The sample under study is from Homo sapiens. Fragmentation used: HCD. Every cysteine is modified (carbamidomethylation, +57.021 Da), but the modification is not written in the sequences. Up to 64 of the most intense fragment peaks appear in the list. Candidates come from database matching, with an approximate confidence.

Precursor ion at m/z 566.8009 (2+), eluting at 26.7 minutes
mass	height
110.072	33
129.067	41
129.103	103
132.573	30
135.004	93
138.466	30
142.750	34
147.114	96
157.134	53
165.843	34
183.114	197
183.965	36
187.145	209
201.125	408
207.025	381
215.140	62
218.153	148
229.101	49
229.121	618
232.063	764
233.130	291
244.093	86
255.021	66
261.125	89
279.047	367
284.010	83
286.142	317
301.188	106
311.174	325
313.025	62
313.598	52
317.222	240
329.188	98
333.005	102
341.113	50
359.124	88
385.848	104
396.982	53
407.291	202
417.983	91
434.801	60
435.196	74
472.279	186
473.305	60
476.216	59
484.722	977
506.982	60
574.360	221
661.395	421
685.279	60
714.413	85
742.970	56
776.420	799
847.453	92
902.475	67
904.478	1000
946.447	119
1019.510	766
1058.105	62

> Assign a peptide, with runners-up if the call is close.
LDGADSTGVVAK
Estimated confidence: 99%
Other contenders: none in contention

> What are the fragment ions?
129.067: int(GA); 129.103: y(1)-H2O+; 147.114: y(1)+; 201.125: a(2)+; 218.153: y(2)+; 229.121: b(2)+; 244.093: int(DGA); 286.142: b(3)+; 317.222: y(3)+; 359.124: int(DGAD); 473.305: y(5)+; 574.360: y(6)+; 661.395: y(7)+; 776.420: y(8)+; 847.453: y(9)+; 904.478: y(10)+; 1019.510: y(11)+

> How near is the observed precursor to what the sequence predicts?
Expected m/z 566.7959; deviation +8.9 ppm.

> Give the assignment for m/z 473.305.
The ion at m/z 473.305 is y(5)+, corresponding to the last 5 residues (GVVAK), charge 1+.

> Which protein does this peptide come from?
Transcription intermediary factor 1-beta (TRIM28, Q13263), residues 684 to 695.

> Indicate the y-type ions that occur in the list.
y1, y2, y3, y5, y6, y7, y8, y9, y10 and y11.